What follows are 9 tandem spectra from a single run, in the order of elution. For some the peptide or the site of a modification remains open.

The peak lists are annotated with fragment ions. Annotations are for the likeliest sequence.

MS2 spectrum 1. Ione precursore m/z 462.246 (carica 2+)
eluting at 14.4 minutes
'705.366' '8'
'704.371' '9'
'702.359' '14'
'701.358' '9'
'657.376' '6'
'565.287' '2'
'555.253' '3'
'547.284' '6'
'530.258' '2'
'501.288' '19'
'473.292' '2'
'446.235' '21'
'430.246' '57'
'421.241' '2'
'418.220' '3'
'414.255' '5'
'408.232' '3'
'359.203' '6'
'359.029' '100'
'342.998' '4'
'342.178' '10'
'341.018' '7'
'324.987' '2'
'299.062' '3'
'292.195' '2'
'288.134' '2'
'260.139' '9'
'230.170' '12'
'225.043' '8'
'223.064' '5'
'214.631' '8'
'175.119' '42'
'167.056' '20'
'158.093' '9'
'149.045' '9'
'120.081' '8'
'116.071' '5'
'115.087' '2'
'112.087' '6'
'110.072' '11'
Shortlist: none found

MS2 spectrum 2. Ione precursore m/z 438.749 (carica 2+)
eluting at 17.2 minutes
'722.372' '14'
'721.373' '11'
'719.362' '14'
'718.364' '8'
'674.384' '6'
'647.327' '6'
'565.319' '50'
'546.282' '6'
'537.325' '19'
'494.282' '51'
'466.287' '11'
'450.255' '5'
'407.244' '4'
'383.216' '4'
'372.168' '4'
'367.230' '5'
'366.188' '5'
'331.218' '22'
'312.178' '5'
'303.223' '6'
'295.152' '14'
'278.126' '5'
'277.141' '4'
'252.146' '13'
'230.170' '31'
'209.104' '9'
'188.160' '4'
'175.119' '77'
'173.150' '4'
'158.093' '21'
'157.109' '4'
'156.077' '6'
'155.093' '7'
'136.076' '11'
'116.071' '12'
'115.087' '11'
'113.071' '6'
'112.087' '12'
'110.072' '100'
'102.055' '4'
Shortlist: no peptide assigned

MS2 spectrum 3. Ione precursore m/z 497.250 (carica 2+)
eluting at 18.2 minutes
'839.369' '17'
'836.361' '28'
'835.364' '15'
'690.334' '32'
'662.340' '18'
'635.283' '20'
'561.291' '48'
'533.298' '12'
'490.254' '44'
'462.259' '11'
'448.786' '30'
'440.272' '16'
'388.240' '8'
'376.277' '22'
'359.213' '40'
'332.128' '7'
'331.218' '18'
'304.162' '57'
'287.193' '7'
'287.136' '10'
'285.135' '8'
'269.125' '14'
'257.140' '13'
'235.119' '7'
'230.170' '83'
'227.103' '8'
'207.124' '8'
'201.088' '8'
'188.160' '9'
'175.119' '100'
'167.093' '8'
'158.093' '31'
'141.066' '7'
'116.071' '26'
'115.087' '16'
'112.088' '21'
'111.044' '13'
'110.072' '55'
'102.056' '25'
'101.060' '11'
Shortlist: no confident match

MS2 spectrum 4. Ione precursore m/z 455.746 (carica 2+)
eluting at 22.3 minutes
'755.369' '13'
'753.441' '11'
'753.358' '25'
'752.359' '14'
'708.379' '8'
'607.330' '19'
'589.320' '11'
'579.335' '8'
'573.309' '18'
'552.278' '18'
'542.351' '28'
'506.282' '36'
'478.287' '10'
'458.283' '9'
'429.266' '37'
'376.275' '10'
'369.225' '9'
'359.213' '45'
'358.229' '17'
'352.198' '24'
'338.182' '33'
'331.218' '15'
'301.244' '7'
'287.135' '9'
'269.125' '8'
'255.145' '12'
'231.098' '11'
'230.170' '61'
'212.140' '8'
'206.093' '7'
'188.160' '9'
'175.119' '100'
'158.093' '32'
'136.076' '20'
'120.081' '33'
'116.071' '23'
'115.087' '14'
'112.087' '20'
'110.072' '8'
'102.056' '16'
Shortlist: none found

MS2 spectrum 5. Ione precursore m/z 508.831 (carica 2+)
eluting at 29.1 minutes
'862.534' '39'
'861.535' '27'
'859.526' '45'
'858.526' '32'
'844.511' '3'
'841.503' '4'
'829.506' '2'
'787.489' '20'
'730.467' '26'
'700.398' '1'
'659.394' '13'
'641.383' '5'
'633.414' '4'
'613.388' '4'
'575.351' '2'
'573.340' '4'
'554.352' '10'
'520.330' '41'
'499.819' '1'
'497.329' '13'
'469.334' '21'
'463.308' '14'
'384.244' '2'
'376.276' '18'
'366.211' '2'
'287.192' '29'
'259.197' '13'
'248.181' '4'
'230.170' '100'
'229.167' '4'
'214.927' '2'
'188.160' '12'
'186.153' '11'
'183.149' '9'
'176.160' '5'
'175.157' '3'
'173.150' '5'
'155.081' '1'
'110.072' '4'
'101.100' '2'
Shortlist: no peptide assigned

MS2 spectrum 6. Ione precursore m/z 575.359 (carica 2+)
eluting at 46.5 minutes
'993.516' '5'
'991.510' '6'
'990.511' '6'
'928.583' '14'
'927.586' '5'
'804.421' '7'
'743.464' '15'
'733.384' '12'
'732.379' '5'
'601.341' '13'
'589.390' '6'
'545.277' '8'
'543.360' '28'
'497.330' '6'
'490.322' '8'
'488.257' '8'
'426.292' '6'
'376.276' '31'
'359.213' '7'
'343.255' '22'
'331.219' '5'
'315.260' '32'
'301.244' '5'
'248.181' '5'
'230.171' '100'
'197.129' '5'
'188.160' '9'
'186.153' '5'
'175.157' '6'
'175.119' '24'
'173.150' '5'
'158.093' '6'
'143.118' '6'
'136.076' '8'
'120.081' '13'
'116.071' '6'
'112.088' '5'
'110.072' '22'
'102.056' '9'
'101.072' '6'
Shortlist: no reliable match

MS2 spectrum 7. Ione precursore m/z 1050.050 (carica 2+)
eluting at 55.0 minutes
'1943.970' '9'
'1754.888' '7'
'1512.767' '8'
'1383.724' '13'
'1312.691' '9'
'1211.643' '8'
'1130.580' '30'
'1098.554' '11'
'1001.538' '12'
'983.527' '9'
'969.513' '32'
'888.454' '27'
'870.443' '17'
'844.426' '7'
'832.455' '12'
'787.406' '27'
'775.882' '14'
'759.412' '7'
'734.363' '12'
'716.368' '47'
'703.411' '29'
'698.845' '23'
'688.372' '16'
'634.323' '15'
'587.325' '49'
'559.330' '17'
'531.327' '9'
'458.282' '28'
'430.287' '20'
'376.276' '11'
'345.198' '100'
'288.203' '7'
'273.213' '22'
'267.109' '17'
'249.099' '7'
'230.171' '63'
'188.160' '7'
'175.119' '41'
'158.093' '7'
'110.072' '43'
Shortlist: unidentified

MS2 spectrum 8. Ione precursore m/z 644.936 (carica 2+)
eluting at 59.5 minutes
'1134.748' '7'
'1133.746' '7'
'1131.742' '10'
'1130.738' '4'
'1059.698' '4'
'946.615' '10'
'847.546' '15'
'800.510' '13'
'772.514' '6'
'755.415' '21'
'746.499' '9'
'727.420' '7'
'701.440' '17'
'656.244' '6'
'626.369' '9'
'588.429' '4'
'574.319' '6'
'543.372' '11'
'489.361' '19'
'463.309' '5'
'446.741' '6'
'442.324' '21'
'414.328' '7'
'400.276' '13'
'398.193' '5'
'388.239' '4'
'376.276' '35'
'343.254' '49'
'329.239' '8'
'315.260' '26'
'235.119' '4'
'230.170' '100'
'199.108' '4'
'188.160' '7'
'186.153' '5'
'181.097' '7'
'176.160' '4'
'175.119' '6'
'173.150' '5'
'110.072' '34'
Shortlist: none found

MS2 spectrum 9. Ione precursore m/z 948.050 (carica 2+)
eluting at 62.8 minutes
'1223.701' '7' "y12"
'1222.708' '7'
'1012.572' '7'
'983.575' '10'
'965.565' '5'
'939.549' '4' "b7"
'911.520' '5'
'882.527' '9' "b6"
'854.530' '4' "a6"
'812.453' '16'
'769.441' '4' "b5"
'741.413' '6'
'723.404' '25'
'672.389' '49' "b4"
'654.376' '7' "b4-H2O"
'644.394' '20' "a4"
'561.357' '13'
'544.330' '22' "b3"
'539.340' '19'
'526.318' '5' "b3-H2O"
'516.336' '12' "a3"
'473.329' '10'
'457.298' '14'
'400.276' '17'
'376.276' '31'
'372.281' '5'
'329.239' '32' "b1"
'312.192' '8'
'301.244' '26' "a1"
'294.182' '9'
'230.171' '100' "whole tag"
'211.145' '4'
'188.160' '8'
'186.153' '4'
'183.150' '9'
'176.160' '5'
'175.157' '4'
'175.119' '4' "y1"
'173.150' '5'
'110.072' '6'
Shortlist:
  (tmt)-VTNQPLGGRNVQGGIR [75%]

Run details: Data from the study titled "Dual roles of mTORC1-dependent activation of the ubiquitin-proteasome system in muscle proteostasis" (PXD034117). The analysed material came from Mus musculus. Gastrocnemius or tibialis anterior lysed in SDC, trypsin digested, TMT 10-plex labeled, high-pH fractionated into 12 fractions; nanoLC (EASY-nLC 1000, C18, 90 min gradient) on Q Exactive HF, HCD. Recorded for this sample: material: skeletal muscle. Protease used: trypsin. Acquisition was done on Q Exactive HF.